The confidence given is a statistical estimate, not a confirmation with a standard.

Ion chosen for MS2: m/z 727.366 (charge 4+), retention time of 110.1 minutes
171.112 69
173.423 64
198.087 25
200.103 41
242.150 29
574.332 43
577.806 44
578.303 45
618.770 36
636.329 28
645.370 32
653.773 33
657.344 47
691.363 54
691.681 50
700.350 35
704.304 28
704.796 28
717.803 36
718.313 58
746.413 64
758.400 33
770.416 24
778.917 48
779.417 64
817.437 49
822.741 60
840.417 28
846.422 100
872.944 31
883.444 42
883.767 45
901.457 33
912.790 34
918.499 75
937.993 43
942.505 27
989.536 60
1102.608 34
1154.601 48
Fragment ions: 171.112 [b2]; 200.103 [AQ internal]; 242.150 [b3]; 574.332 [y5]; 645.370 [y6]; 746.413 [y7]; 778.917 [y16-NH3^2]; 779.417 [y16-NH3^2 iso1]; 817.437 [y8]; 822.741 [y24^3]; 846.422 [y25^3]; 901.457 [y9-NH3]; 912.790 [y27^3]; 918.499 [y9]; 989.536 [y10]; 1102.608 [y11]
Ranking: {"VAAQAN[Deamidated]GAAFMHYGDTVVLATATASSKPR": "weak"}
Neutral mass: 2905.435 Da

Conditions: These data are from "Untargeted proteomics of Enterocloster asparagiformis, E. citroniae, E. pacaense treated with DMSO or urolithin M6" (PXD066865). Sample conditions: material: cell lysate; treatment: vehicle (DMSO); time: 4 h. Digestion protease: trypsin. What were the spectra measured on? Orbitrap Fusion.